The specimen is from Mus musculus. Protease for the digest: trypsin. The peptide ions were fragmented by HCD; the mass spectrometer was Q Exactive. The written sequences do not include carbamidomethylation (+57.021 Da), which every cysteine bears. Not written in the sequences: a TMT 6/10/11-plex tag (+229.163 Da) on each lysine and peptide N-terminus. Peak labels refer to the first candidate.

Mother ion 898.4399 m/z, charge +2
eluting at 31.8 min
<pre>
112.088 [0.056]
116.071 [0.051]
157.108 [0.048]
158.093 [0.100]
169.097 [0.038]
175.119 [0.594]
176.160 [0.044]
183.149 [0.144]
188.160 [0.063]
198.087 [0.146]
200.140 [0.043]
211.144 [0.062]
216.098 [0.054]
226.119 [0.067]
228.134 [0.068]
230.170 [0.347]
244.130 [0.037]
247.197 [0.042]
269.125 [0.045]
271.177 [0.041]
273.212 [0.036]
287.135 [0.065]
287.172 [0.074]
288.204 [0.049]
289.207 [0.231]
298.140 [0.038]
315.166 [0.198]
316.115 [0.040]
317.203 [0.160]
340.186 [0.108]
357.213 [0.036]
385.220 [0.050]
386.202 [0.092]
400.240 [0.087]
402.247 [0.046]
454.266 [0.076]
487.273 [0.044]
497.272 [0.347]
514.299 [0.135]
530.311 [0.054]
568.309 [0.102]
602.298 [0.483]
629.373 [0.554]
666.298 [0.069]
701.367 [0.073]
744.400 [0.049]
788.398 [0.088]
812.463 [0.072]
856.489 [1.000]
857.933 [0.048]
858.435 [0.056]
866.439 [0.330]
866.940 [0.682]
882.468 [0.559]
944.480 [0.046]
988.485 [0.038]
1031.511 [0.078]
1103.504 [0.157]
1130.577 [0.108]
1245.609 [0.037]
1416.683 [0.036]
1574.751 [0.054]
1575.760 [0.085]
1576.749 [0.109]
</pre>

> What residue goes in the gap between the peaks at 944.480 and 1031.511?
They sit 87.031 apart, and that matches serine (S) (residue mass 87.032).

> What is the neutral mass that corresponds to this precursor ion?
1794.865 Da, calculated as (m/z − 1.00728) × 2.

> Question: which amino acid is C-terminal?
Arginine (R).

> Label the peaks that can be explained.
  175.119 y(1)
  288.204 y(2)
  402.247 y(3)
  629.373 y(5)
  744.400 y(6)
  944.480 y(8)
  1031.511 y(9)
  1130.577 y(10)
  1245.609 y(11)
  317.203 b(1)
  666.298 b(4)
  157.108 y(1)-H2O
  158.093 y(1)-NH3
  271.177 y(2)-NH3
  385.220 y(3)-NH3
  400.240 b(2)-CH4SO
  487.273 b(3)-CH4SO
  602.298 b(4)-CH4SO
  701.367 b(5)-CH4SO
  788.398 b(6)-CH4SO
  988.485 b(8)-CH4SO
  1103.504 b(9)-CH4SO
  289.207 a(1)
  866.439 prec-CH4SO²⁺
  316.115 AED internal
  112.088 R-NH3 immonium
  230.170 intact tag
  866.940 prec-CH4SO²⁺+i

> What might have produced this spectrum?
* SM(ox)SDVSAEDVQNLR (99%)

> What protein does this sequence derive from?
LIM domain only 7 (Lmo7, A0AAQ4VMW3), residues 652 to 665.